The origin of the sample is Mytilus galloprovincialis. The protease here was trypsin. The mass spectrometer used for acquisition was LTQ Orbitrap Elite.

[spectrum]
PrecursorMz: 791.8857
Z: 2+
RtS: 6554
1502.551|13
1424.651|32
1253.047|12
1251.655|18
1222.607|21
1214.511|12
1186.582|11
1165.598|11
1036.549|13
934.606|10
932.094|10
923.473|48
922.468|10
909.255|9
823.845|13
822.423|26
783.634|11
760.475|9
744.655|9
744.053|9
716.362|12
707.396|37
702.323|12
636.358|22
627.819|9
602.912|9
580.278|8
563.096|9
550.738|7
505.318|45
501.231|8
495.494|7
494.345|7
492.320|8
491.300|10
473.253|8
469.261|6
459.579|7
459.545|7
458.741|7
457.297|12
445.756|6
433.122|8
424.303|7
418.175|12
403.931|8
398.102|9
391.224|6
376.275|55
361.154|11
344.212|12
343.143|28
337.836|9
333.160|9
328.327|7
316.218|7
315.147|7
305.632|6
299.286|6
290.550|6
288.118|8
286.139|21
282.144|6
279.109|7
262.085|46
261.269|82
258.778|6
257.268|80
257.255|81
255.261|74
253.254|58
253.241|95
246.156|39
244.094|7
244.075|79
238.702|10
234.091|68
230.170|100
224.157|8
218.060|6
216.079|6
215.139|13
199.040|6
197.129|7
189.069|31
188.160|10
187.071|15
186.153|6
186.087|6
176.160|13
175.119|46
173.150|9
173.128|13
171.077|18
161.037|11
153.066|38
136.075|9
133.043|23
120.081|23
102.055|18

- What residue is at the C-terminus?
  Residue: lysine (K).

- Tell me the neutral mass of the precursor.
  The value is 1581.757 Da, the product of (m/z − 1.00728) and 2.

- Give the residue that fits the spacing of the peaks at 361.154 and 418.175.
  The gap equals 57.021 and corresponds to glycine (G), which has a residue mass of 57.021.

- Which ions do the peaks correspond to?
  y1 = 376.275, y2 = 505.318, y3 = 636.358, y4 = 707.396, y5 = 822.423, y6 = 923.473, y7 = 1036.549, y8 = 1165.598, b2 = 262.085, b3 = 361.154, b4 = 418.175, b2-H2O = 244.075, b3-H2O = 343.143, a1 = 133.043, a2 = 234.091, a3 = 333.160, int. VGE = 286.139, int. TDA = 288.118, imm. E = 102.055, intact tag = 230.170

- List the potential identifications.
  C[Carbamidomethyl]TVGEITDAMEK[TMT6plex]
Certainty: almost certain

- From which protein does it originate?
  methylmalonyl-CoA mutase (MGAL_10B076692, A0A8B6HIH7), residues 555 to 566.